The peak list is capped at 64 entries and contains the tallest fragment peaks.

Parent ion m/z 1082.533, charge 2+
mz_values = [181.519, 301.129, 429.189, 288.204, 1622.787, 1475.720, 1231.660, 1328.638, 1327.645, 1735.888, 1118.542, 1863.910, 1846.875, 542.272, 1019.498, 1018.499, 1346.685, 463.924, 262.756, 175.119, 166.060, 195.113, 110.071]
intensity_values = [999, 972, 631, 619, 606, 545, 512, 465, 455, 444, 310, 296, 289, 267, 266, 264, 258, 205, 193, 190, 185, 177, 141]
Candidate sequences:
1. YHQLFEDLVETLGTDDLR (very high, 99%)
Modified residues: none
Molecular formula: C96H146N24O33
Monoisotopic mass: 2163.0484 Da
Bonds covered: 9 of 17
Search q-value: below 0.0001
Species: Toxoplasma gondii
Observed mass: 2163.051 Da
Interpreted peaks:
110.071: imm(H)
175.119: y1
288.204: y2
301.129: b2
429.189: b3
542.272: b4
1019.498: y9
1231.660: y11
1346.685: y12
1475.720: y13
1622.787: y14
1735.888: y15
1846.875: y16-NH3
1863.910: y16

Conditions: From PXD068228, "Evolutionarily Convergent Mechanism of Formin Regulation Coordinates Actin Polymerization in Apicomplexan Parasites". This one is from Toxoplasma gondii ME49. Conditions of this sample: strain: ME49; extract: in-gel tryptic digest. Digestion was done with trypsin. The measurements were made on Orbitrap Eclipse.